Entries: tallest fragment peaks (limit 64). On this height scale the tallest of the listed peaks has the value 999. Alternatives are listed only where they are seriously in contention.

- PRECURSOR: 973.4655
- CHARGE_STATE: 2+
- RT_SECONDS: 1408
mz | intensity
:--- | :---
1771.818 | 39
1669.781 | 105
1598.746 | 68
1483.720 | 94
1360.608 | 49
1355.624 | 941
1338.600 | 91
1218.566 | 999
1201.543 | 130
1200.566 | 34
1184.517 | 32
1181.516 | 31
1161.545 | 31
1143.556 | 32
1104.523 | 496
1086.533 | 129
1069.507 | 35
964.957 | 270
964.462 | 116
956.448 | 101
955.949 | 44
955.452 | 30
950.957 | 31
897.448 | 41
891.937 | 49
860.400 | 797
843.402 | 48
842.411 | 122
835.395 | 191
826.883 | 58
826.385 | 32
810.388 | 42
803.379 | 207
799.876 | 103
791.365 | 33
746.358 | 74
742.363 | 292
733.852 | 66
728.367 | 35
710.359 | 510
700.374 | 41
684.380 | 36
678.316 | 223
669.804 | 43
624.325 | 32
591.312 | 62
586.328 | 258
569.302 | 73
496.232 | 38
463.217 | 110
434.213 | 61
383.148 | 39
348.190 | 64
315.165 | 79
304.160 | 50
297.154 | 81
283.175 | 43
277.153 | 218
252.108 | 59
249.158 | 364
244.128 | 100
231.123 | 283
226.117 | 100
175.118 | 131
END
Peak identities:
y1	175.118
int DK	244.128
a2	249.158
int HN	252.108
b2	277.153
int PK(cam)	283.175
int K(cam)E-H2O	297.154
y2	304.160
int K(cam)E	315.165
b3	348.190
int HNM	383.148
b4	463.217
int HNML	496.232
y4-NH3	569.302
y4	586.328
b5	591.312
y11-NH3 2+	669.804
y11 2+	678.316
a6	700.374
b6-H2O	710.359
b6	728.367
y12-NH3 2+	733.852
y12 2+	742.363
y5	746.358
y13-NH3 2+	791.365
y13 2+	799.876
y6	803.379
y14-H2O 2+	826.385
y14-NH3 2+	826.883
y14 2+	835.395
b7	842.411
y7	860.400
y15 2+	891.937
parent-H2O 2+	964.462
parent-NH3 2+	964.957
b9-NH3	1069.507
b9	1086.533
y9	1104.523
b10	1143.556
y10-NH3	1201.543
y10	1218.566
y11-NH3	1338.600
y11	1355.624
b12	1360.608
y12	1483.720
y13	1598.746
y14	1669.781
b15	1771.818
Candidates, best first: {"YIADKHNMLGGC(cam)PK(cam)ER": 0.70}

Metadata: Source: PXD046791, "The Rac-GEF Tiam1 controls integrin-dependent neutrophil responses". Taxon: Mus musculus. Recorded for this sample: material: neutrophils; treatment: fMLP; bait GST-Rac1-G15A; extract: GST-Rac1-G15A pull-down, high-pH reversed-phase fractions. Protease: trypsin. Acquired on Orbitrap Fusion Lumos with HCD.